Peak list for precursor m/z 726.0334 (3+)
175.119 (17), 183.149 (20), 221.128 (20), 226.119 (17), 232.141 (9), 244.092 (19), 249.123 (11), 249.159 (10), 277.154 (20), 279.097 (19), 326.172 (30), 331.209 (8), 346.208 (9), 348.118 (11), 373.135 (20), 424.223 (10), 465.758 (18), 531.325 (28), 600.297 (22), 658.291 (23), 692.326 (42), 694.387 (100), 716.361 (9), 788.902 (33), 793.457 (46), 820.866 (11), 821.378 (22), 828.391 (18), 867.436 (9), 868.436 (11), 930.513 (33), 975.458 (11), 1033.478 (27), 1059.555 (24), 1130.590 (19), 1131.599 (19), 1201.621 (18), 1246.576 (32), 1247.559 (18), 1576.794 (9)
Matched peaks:
  175.12 y1+
  232.14 y2+
  331.21 y3+
  531.33 y5+
  694.39 y6+
  793.46 y7+
  930.51 y8+
  465.76 y8++
  1059.56 y9+
  1130.59 y10+
  1201.62 y11+
  1576.79 y14+
  788.90 y14++
  600.30 b5+
  828.39 b7+
  975.46 b8+
  1246.58 b11+
  692.33 b12++
  244.09 int NE
  373.14 int NEE
  1131.60 y10+ 13C
Match: KVNEEPMFAAEHVYSIVGR
P(correct): 99%
PTMs: none
Chemical formula: C97H150N26O29S
Calculated monoisotopic mass: 2175.0783 Da
Intensity explained: 64%
Cleavages seen: 12 of 18
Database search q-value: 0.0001
Observed mass: 2175.078 Da
Residues the ladder does not order: K1-E5, P6-M7, S15-I16

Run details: Origin (species): Caenorhabditis elegans. Experimental condition: material: whole animals, neuronal proteins labelled by TurboID; genotype: pkc-1(nj3) loss of function; pan-neuronal TurboID; time: young adult; extract: streptavidin-enriched proteins, total peptides. The digesting enzyme was trypsin. Run on Q Exactive HF, fragmented with HCD.